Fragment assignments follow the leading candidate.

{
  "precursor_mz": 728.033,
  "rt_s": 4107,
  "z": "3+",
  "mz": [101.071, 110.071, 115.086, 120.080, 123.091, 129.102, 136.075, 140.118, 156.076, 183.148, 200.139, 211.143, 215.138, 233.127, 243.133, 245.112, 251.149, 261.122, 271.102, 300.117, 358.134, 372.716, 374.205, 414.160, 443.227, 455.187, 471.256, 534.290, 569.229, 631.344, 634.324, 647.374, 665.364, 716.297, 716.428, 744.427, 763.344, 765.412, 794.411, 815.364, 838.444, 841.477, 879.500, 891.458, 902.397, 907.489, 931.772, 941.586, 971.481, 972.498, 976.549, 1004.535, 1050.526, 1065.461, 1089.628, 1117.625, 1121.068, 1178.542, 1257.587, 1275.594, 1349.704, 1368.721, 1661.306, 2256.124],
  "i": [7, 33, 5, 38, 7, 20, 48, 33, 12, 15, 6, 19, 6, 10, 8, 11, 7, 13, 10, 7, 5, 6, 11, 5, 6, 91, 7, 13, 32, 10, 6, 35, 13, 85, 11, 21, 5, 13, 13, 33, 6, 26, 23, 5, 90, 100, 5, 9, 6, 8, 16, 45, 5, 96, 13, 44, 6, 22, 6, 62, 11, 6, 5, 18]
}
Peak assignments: y1 at 156.076, y2 at 271.102, y3 at 358.134, y4 at 455.187, y5 at 569.229, y6 at 716.297, y7 at 815.364, y8 at 902.397, y9 at 1065.461, y10 at 1178.542, y11 at 1275.594, b2 at 243.133, b4 at 534.290, b5 at 647.374, b6 at 744.427, b6++ at 372.716, b7 at 907.489, b8 at 1004.535, b9 at 1117.625, y11-H2O at 1257.587, b11-H2O at 1349.704, a2 at 215.138, a6 at 716.428, a8 at 976.549, a9 at 1089.628, internal IP-CO at 183.148, internal IP at 211.143, internal PY-CO at 233.127, internal PY at 261.122, internal PSD at 300.117, internal YIP at 374.205, internal NPSD at 414.160, internal IPYP at 471.256, internal PYPLY at 634.324, imm H at 110.071, imm F at 120.080, imm Y at 136.075
Rank 1: IEKYIPYPLYSVFNPSDH [0.99]
Modified residues: none | Chemical formula: C105H148N22O29 | Share of listed intensity explained: 79% | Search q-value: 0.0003 | From protein: Serine protease HGFAC (HGFAC, E1BCW0)

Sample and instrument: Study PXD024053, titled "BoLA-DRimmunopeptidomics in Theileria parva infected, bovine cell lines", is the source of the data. The sample under study is from Bos taurus. Immunopeptidomics of Theileria parva-infected bovine lymphocyte cell lines with defined BoLA genotypes, to identify parasite peptides presented by BoLA-I and BoLA-DR as candidate T-cell antigens. These runs hold BoLA-DR (ILA-21) eluted peptides from individual cell lines, split into pooled odd and even HPLC fractions. Which protease was used? None; the peptides were measured undigested.